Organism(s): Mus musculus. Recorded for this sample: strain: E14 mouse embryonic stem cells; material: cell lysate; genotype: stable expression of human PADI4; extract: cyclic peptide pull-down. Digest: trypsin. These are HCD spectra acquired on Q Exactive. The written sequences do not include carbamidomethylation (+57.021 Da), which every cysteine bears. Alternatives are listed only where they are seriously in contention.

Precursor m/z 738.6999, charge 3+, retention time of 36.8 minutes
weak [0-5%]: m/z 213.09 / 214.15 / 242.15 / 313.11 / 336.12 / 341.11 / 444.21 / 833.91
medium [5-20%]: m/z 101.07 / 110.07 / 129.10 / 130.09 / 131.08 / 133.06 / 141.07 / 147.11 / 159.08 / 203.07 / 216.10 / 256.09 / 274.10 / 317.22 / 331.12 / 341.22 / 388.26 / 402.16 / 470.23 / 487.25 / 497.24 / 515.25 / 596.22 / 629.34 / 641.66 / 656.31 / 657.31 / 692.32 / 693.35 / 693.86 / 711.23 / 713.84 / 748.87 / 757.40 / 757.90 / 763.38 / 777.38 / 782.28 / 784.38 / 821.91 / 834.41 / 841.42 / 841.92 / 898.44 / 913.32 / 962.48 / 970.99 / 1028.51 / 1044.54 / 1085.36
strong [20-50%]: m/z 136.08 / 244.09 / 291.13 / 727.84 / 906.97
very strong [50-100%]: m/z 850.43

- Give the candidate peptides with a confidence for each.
  ASDQLGEQQGRPFSSTHAAVK
ID confidence: near certain, 99%
Close rivals: none in contention

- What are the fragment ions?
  [(101.07, "Q immonium"), (110.07, "H immonium"), (129.10, "y1-H2O"), (130.09, "y1-NH3"), (131.08, "a2"), (141.07, "b2-H2O"), (147.11, "y1"), (159.08, "b2"), (203.07, "int SD"), (214.15, "int QL-CO"), (216.10, "int DQ-CO"), (242.15, "int QL"), (244.09, "int DQ"), (256.09, "b3-H2O"), (274.10, "b3"), (313.11, "int SDQ-H2O"), (317.22, "y3"), (331.12, "int SDQ"), (388.26, "y4"), (402.16, "b4"), (444.21, "int SDQL"), (487.25, "a5"), (497.24, "b5-H2O"), (515.25, "b5"), (629.34, "y12++"), (757.40, "y14++"), (757.90, "y14++ isotope"), (821.91, "y15++"), (841.42, "y16-H2O++"), (841.92, "y16-NH3++"), (850.43, "y16++"), (906.97, "y17++"), (962.48, "y18-NH3++"), (970.99, "y18++"), (1028.51, "y19++"), (1044.54, "y10")]

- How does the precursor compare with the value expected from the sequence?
  Calc. m/z 738.7014, error -2.1 ppm.

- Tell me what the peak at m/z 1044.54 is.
  The peak at m/z 1044.54 is y10: the last 10 residues (PFSSTHAAVK), charge 1+.

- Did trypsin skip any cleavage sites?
  Missed sites: 0.